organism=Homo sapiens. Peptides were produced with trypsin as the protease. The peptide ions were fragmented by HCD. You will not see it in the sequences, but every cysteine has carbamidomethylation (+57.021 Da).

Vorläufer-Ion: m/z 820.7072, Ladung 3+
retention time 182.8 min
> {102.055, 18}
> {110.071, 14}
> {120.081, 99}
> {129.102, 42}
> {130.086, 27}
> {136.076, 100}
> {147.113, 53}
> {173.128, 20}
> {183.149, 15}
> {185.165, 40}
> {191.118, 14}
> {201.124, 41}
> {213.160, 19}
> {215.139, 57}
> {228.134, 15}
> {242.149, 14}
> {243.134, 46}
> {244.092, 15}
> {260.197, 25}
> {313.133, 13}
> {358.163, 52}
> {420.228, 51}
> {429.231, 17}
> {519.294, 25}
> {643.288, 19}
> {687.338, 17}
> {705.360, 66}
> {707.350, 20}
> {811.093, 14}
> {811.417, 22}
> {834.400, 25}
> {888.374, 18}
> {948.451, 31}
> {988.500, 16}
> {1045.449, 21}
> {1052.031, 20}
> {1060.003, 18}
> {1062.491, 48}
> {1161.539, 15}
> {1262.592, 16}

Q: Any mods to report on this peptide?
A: No, there is none to report.

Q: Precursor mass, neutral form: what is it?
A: Multiplying (m/z − 1.00728) by 3 gives a neutral mass of 2459.100 Da.

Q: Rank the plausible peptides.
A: LEDVADMNYFTVNNEGEVCIK (confident)

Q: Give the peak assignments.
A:
y1: 147.11
y2: 260.20
y3: 420.23
y4: 519.29
y6: 705.36
y7: 834.40
y8: 948.45
y9: 1062.49
y10: 1161.54
y11: 1262.59
b2: 243.13
b3: 358.16
b6: 643.29
b8: 888.37
y1-H2O: 129.10
y1-NH3: 130.09
y6-H2O: 687.34
y9-NH3: 1045.45
a2: 215.14
internal TV-CO: 173.13
internal TV: 201.12
internal NE: 244.09
immonium E: 102.06
immonium F: 120.08
immonium Y: 136.08